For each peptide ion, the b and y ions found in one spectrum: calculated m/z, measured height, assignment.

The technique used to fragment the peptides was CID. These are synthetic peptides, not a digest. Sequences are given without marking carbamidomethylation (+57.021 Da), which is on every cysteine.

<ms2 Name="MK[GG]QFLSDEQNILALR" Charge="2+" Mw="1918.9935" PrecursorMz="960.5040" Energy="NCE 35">
<mass>1745.889 1632.805 1561.768 1546.822 1448.684 1418.764 1335.600 1271.695 1221.557 1158.611 1093.498 1071.579 894.984 849.429 827.510 816.906 762.397 699.451 649.313 585.408 502.244 472.324 374.186 359.240 288.203</mass>
<int>12 9 16 29 20 38 4 40 8 100 7 32 12 13 19 1 37 17 12 8 15 28 11 16 4</int>
<annotation>"b14" "b13" "b12" "y13" "b11" "y12" "b10" "y11" "b9" "y10" "b8" "y9" "y14++" "b6" "y7" "b13++" "b5" "y6" "b4" "y5" "b3" "y4" "b2" "y3" "y2"</annotation>
</ms2>

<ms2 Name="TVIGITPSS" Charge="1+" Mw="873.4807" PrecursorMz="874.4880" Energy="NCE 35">
<mass>769.445 682.413 674.372 585.361 561.288 504.266 484.313 391.182 371.229 314.207 290.135</mass>
<int>16 5 51 100 13 3 13 40 5 1 16</int>
<annotation>"b8" "b7" "y7" "b6" "y6" "y5" "b5" "y4" "b4" "b3" "y3"</annotation>
</ms2>

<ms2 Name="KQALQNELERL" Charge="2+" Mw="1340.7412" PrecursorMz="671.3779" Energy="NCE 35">
<mass>1213.654 1085.595 1054.553 1014.558 925.510 901.474 812.426 773.415 683.383 659.372 607.330 605.831 569.341 543.301 530.330 507.783 451.241 441.282 417.246 406.717 330.190 328.198 288.203 257.161</mass>
<int>47 100 12 41 6 52 9 50 2 13 14 24 5 1 28 2 2 9 12 2 1 3 15 6</int>
<annotation>"y10" "y9" "b9" "y8" "b8" "y7" "b7" "y6" "b6" "y5" "y10++" "b10++" "b5" "y9++" "y4" "y8++" "y7++" "b4" "y3" "b7++" "y5++" "b3" "y2" "b2"</annotation>
</ms2>

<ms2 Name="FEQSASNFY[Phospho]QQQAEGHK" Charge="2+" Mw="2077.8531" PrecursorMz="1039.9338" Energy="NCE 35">
<mass>1932.755 1795.696 1738.674 1674.691 1609.632 1587.659 1538.595 1516.622 1429.590 1410.536 1315.547 1282.478 1168.478 1154.419 966.881 925.449 911.389 901.878 837.849 797.390 794.333 764.321 758.814 715.298 669.331 658.277 650.278 563.246 541.273 492.209 470.236 405.177 341.193</mass>
<int>1 2 15 17 7 22 14 100 44 13 55 11 83 14 36 39 24 8 43 26 17 10 14 6 20 3 5 12 37 6 19 8 16</int>
<annotation>"b16" "b15" "b14" "y14" "b13" "y13" "b12" "y12" "y11" "b11" "y10" "b10" "y9" "b9" "b16++" "y8" "b8" "y15++" "y14++" "y7" "y13++" "b7" "y12++" "y11++" "y6" "y10++" "b6" "b5" "y5" "b4" "y4" "b3" "y3"</annotation>
</ms2>

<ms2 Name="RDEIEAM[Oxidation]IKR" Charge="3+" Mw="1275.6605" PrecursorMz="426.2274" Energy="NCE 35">
<mass>714.342 643.305 634.370 563.333 560.787 514.262 503.273 438.752 416.298 401.178 382.210 357.674 317.689 303.214 282.170 272.135 175.119</mass>
<int>13 70 13 13 9 35 4 9 35 30 9 4 100 17 9 4 17</int>
<annotation>"b6" "b5" "y5" "y4" "y9++" "b4" "y8++" "y7++" "y3" "b3" "y6++" "b6++" "y5++" "y2" "y4++" "b2" "y1"</annotation>
</ms2>

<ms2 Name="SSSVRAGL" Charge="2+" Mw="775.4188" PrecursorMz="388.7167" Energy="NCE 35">
<mass>689.394 645.331 602.362 588.310 517.273 515.330 416.262 361.172 345.201 323.169 301.685 294.659 262.103 260.160 258.169 189.123 175.071 132.102</mass>
<int>3 7 100 4 12 15 15 5 8 5 8 1 2 10 1 4 34 6</int>
<annotation>"y7" "b7" "y6" "b6" "b5" "y5" "y4" "b4" "y7++" "b7++" "y6++" "b6++" "b3" "y3" "y5++" "y2" "b2" "y1"</annotation>
</ms2>

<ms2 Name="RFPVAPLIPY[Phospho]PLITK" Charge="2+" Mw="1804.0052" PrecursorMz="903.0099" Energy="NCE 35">
<mass>1658.907 1557.859 1501.843 1444.775 1305.722 1234.638 1137.632 1024.548 991.609 911.464 894.556 829.957 824.959 814.411 781.472 779.433 722.891 668.388 617.823 571.381 500.298 361.245 304.177</mass>
<int>1 27 7 10 12 36 2 17 2 28 100 6 1 3 25 4 5 1 1 32 12 3 2</int>
<annotation>"b14" "b13" "y13" "b12" "y11" "b10" "y9" "y8" "b9" "y7" "b8" "b14++" "y14++" "y6" "b7" "b13++" "b12++" "b6" "b10++" "y5" "b4" "y3" "b2"</annotation>
</ms2>

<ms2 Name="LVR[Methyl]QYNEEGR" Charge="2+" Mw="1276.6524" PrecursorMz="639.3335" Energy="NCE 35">
<mass>1103.548 1046.526 917.484 895.390 788.441 767.332 674.398 604.269 582.791 552.278 533.257 523.767 511.335 490.226 459.246 383.277 361.183 232.140 213.160</mass>
<int>19 100 66 45 12 24 6 10 3 1 6 1 4 5 2 9 31 41 2</int>
<annotation>"b9" "b8" "b7" "y7" "b6" "y6" "b5" "y5" "y9++" "b9++" "y8++" "b8++" "b4" "y4" "b7++" "b3" "y3" "y2" "b2"</annotation>
</ms2>

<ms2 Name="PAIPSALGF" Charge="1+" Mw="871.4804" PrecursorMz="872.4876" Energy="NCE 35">
<mass>707.409 704.398 650.387 591.314 537.303 466.266 407.229 379.234 282.181</mass>
<int>20 13 38 100 19 4 1 1 2</int>
<annotation>"b8" "y7" "b7" "y6" "b6" "b5" "y4" "b4" "b3"</annotation>
</ms2>